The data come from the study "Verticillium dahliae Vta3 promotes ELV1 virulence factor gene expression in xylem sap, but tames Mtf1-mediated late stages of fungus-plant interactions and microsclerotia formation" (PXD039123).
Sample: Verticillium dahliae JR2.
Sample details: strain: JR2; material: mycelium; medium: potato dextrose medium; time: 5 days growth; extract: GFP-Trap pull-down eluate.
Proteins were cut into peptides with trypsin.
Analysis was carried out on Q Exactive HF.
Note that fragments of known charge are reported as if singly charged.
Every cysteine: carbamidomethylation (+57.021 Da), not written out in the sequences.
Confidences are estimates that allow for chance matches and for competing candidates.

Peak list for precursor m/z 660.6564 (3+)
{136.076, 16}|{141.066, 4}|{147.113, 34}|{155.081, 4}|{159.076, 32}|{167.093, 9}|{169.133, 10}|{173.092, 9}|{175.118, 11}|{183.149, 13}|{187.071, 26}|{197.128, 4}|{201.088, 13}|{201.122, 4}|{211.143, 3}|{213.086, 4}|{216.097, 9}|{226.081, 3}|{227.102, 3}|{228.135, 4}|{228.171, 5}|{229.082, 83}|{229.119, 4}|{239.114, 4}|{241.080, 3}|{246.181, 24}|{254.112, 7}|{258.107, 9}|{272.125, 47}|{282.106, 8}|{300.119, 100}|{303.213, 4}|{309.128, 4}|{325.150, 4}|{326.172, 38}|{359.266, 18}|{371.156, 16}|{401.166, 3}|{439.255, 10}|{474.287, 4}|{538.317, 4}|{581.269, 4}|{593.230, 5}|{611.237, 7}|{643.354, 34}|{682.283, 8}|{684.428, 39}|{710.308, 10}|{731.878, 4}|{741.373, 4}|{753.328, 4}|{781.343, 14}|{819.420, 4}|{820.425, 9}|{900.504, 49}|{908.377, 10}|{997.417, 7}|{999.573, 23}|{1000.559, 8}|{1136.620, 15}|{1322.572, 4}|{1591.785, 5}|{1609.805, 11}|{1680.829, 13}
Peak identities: 147.113 (y1 +K); 246.181 (y2 +V); 359.266 (y3 +L); 474.287 (y4 +D); 684.428 (y6 +PL); 900.504 (y8 +SE); 999.573 (y9 +V); 1136.620 (y10 +H); 1609.805 (y14); 1680.829 (y15 +A); 229.082 (b2 +(ac)-AD); 300.119 (b3 +A); 371.156 (b4 +A); 228.171 (y2-H2O); 731.878 (y13-H2O++); 1591.785 (y14-H2O); 282.106 (b3-H2O); 611.237 (b6-H2O); 201.088 (a2); 272.125 (a3); 159.076 (internal DA-CO); 183.149 (internal PL-CO); 187.071 (internal DA); 201.122 (internal LD-CO); 211.143 (internal PL); 216.097 (internal NT); 227.102 (internal EP); 229.119 (internal LD); 239.114 (internal TH); 258.107 (internal DAA); 326.172 (internal PLD); 401.166 (internal AAEE); 439.255 (internal PLDL)
Sequence: (ac)-ADAAEENTHVSEPLDLVK (99%)
Modified residues: acetylation on the N-terminus
Matched intensity: 75%
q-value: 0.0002
From protein: LSM complex subunit LSM3 (LSM3, A0A2J8FDY3)
Position in protein: 2-19
Protein's organism: Verticillium dahliae
Measured neutral mass: 1978.947 Da